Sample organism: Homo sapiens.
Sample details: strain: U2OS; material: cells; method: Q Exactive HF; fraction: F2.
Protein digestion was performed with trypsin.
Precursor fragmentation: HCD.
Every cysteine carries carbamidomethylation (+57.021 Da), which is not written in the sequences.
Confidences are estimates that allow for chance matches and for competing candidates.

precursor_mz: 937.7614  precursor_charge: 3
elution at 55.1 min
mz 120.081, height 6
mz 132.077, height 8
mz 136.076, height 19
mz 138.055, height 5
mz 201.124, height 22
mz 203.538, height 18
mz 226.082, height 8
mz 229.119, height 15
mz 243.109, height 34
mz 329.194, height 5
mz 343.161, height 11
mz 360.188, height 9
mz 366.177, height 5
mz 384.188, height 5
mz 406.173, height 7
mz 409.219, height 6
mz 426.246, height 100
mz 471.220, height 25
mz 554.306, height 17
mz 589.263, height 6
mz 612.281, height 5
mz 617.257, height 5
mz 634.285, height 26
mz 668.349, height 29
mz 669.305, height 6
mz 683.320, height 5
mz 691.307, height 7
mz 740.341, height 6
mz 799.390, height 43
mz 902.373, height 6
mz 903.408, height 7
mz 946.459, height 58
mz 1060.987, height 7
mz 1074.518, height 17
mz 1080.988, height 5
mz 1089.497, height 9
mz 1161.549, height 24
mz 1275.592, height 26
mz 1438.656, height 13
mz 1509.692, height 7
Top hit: DINQYGPMGPTQAYNSQFMNQPGPR
Match confidence: 0.99
Chemical formula: C121H179N35O39S2
Precursor mass error: +2.9 ppm
Matched intensity: 87%
Bond coverage: 16 of 24
Neutral mass: 2810.262 Da
Stretches of unproven order: D1-I2, P7-Q12, G23-R25
Matched peaks:
- y3, 329.19
- y4, 426.25
- y5, 554.31
- y6, 668.35
- y7, 799.39
- y8, 946.46
- y9, 1074.52
- y10, 1161.55
- y11, 1275.59
- y12, 1438.66
- y13, 1509.69
- y19^2+, 1060.99
- y20^2+, 1089.50
- b2, 229.12
- b3, 343.16
- b4, 471.22
- b5, 634.29
- b6, 691.31
- y4-NH3, 409.22
- y20-NH3^2+, 1080.99
- b5-NH3, 617.26
- b8-NH3, 902.37
- a2, 201.12
- int. NQ, 243.11
- int. GPTQ, 384.19
- int. NQY, 406.17
- int. PMGPTQ, 612.28
- imm F, 120.08
- imm Y, 136.08